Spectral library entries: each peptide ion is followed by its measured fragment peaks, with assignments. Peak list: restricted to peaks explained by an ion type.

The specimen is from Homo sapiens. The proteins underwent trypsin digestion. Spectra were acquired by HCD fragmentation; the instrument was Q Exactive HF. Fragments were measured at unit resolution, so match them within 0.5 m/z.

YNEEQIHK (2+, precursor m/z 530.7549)
m/z 129.19, RelativeIntensity 57, annotation y1-H2O
m/z 147.09, RelativeIntensity 43, annotation y1
m/z 250.15, RelativeIntensity 13, annotation a2
m/z 261.11, RelativeIntensity 29, annotation b2-NH3
m/z 266.17, RelativeIntensity 52, annotation y2-H2O
m/z 278.10, RelativeIntensity 43, annotation b2
m/z 284.19, RelativeIntensity 100, annotation y2
m/z 390.12, RelativeIntensity 14, annotation b3-NH3
m/z 397.27, RelativeIntensity 32, annotation y3
m/z 407.16, RelativeIntensity 15, annotation b3
m/z 507.37, RelativeIntensity 12, annotation y4-H2O
m/z 519.24, RelativeIntensity 13, annotation b4-NH3
m/z 525.33, RelativeIntensity 17, annotation y4
m/z 637.30, RelativeIntensity 18, annotation y5-NH3
m/z 654.40, RelativeIntensity 37, annotation y5
m/z 655.35, RelativeIntensity 11, annotation y5 iso1
m/z 765.37, RelativeIntensity 22, annotation y6-H2O
m/z 783.42, RelativeIntensity 61, annotation y6
m/z 784.45, RelativeIntensity 17, annotation y6 iso1
m/z 880.44, RelativeIntensity 25, annotation y7-NH3
m/z 897.48, RelativeIntensity 61, annotation y7
m/z 898.41, RelativeIntensity 17, annotation y7 iso1
Posterior probability: 0.99

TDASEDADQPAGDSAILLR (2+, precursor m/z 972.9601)
m/z 175.09, RelativeIntensity 24, annotation y1
m/z 199.15, RelativeIntensity 10, annotation b2-H2O
m/z 217.12, RelativeIntensity 41, annotation b2
m/z 288.13, RelativeIntensity 25, annotation b3 or y2
m/z 401.19, RelativeIntensity 14, annotation y3
m/z 449.27, RelativeIntensity 7, annotation y9-H2O^2
m/z 514.32, RelativeIntensity 11, annotation y4
m/z 672.42, RelativeIntensity 35, annotation y6
m/z 673.38, RelativeIntensity 8, annotation y6 iso1
m/z 915.57, RelativeIntensity 11, annotation y9
m/z 1012.59, RelativeIntensity 100, annotation y10
m/z 1123.60, RelativeIntensity 18, annotation y11-NH3
m/z 1140.60, RelativeIntensity 20, annotation y11
m/z 1255.59, RelativeIntensity 22, annotation y12
m/z 1326.69, RelativeIntensity 13, annotation y13
m/z 1441.80, RelativeIntensity 9, annotation y14
Posterior probability: 0.99